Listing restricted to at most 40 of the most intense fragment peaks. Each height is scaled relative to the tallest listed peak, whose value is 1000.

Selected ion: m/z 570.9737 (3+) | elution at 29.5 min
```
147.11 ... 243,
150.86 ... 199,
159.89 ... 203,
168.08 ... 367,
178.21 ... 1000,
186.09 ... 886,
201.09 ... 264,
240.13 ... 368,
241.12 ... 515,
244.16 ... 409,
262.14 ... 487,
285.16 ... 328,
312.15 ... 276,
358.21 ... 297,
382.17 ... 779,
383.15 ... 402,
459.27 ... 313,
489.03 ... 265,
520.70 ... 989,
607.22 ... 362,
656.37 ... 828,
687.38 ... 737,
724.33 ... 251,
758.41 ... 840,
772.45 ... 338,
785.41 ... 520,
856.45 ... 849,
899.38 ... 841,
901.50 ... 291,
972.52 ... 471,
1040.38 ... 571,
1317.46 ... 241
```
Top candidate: GQVIAEGTVAEVQANPK
Conf.: almost certain, 99%
Modifications: none
Molecular formula: C73H123N21O26
Mass error: +2.6 ppm
Neutral mass: 1709.899 Da
Explained peaks: 147.11 y1; 168.08 b2-H2O; 186.09 b2; 244.16 y2; 285.16 b3; 358.21 y3; 656.37 y6; 785.41 y7; 856.45 y8

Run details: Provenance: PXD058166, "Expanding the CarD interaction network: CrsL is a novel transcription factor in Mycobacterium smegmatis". Derived from Mycolicibacterium smegmatis. The sample: material: cells; genotype: wild type (untagged); time: stationary phase (24 h); medium: Middlebrook 7H9 with 0.2% glycerol and 0.05% Tween 80; extract: anti-FLAG immunoprecipitation eluate. The proteins had been digested by trypsin. Spectra were recorded on Orbitrap Fusion Lumos using HCD fragmentation.